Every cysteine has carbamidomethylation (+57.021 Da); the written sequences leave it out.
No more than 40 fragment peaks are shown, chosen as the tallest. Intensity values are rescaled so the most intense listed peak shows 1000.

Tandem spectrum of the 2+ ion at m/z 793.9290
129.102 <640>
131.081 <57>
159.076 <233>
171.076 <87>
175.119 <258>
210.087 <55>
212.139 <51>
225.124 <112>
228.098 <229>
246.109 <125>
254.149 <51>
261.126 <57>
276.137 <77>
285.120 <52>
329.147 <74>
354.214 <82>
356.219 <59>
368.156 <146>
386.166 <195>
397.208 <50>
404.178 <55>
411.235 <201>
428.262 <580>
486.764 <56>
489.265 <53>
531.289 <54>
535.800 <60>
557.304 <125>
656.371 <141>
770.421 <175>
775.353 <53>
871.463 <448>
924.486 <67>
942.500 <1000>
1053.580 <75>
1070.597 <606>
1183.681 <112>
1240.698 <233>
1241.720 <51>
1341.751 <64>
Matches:
* TGSTGLKATNVEGPVR 99%
Elemental formula: C66H115N21O24; Cleavages seen: 12 of 15; Precursor neutral mass: 1585.843 Da
Interpreted peaks:
y9 942.500
y10 1070.597
y4 428.262
y8 871.463
y1 175.119
b2 159.076
y12 1240.698
b3-H2O 228.098
y4-NH3 411.235
b5-H2O 386.166
y7 770.421
y6 656.371
b3 246.109
y5 557.304
y11 1183.681
y3-NH3 354.214
b4-H2O 329.147
y9-H2O 924.486
y13 1341.751
y10++ 535.800
a2 131.081
b5 404.178
internal GPV 254.149

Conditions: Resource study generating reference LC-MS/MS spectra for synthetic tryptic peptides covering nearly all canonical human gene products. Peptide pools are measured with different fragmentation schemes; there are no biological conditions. Experimental condition: run type: standard. The spectra were recorded with HCD fragmentation. The peptides are synthetic standards.